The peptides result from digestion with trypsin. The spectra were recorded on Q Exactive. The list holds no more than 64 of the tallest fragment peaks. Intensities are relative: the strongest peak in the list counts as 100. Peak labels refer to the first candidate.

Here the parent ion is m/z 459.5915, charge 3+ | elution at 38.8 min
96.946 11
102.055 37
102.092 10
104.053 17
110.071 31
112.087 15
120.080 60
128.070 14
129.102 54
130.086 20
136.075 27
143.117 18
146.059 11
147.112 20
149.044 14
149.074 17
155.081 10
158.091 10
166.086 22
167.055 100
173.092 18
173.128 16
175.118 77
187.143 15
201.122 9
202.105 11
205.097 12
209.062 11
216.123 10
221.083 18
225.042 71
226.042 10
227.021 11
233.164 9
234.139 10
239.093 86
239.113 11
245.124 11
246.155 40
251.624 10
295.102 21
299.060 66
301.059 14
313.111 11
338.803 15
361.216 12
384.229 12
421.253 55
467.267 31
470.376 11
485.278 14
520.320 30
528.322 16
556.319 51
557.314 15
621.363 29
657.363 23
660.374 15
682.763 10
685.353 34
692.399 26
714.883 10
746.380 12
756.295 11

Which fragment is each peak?
175.118 y1, 421.253 y3, 520.320 y4, 621.363 y5, 692.399 y6, 384.229 b4, 485.278 b5, 556.319 b6, 685.353 b7, 158.091 y1-NH3, 467.267 b5-H2O, 234.139 b5-H2O(2+), 528.322 a6, 657.363 a7, 102.055 imm. E, 112.087 imm. R-NH3, 120.080 imm. F

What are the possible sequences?
RGVATAEATVFVR, near certain, 99%

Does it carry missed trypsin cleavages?
It contains 1, located after R1.

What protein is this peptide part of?
Probable cytosol aminopeptidase (pepA, A0A0K2G6Y2), residues 178 to 190.

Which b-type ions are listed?
b4, b5, b6 and b7.

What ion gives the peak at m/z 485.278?
The annotation at m/z 485.278 is b5, which stands for the first 5 residues (RGVAT), charge 1+.